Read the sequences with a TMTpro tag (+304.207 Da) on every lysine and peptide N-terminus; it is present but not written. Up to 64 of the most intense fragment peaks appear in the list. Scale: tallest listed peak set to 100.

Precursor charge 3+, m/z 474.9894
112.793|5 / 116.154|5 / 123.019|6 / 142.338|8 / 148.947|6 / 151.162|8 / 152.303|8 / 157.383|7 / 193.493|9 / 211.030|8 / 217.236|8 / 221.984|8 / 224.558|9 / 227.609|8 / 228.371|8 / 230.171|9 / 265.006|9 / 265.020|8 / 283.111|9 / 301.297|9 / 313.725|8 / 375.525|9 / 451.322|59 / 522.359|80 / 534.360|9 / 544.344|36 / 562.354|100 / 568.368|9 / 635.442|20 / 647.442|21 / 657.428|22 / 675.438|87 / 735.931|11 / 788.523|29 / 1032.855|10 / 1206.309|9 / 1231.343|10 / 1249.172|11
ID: GLSLLLAK, 98%
Mods: only the fixed ones | Mass error: -0.2 ppm | Protein match: MAP7 domain-containing protein 2 (Map7d2, A2AG50) | Protein positions: 41-48 | Measured neutral mass: 1421.946 Da
Ion assignments:
mz,ion
562.35,b3
675.44,b4
522.36,y2
451.32,y1
544.34,b3-H2O
788.52,b5
657.43,b4-H2O
647.44,a4
635.44,y3
534.36,a3

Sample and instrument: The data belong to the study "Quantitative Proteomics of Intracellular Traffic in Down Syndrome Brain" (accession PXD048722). Organism of origin: Mus musculus. The sample: strain: Ts65Dn x B6C3F1 offspring; material: cerebral cortex synaptic fraction; extract: Triton-insoluble synaptic fraction. The protease here was trypsin. The instrument used was Orbitrap Fusion.